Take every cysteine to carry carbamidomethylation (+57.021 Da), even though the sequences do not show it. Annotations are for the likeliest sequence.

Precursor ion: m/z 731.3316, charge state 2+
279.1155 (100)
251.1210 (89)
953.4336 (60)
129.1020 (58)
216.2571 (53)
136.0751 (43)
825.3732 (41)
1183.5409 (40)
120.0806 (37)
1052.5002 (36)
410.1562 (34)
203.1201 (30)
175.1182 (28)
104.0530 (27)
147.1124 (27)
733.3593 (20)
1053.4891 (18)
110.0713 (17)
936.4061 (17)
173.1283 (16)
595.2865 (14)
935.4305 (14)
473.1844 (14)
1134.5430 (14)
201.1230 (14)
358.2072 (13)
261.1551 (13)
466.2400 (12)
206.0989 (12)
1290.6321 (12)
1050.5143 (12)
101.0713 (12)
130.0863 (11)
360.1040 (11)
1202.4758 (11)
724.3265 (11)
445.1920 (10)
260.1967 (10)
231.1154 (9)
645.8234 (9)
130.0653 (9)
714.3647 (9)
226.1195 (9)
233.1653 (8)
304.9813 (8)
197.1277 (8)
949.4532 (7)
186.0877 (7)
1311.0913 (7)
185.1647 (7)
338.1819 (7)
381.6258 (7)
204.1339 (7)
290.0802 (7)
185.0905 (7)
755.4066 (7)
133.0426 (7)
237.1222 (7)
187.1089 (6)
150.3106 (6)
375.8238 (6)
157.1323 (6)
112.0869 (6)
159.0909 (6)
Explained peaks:
175.1182  y1 +R
338.1819  y2 +Y
466.2400  y3 +Q
595.2865  y4 +E
724.3265  y5 +E
825.3732  y6 +T
953.4336  y7 +Q
1052.5002  y8 +V
1183.5409  y9 +M
279.1155  b2 +MF
410.1562  b3 +M
936.4061  y7-NH3
251.1210  a2
203.1201  internal-MV-CO
231.1154  internal-MV
101.0713  immonium Q
104.0530  immonium M
112.0869  immonium R-NH3
120.0806  immonium F
136.0751  immonium Y
Top hit: MFMVQTEEQYR (prob. 99%)
Mods: none
Chemical formula: C63H96N16O20S2
Calculated monoisotopic mass: 1460.6428 Da
Precursor mass error: +4.0 ppm
Explained intensity: 54%
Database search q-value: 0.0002
Precursor neutral mass: 1460.649 Da

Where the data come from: enzyme=trypsin. How were the spectra acquired? On Q Exactive HF-X, using HCD.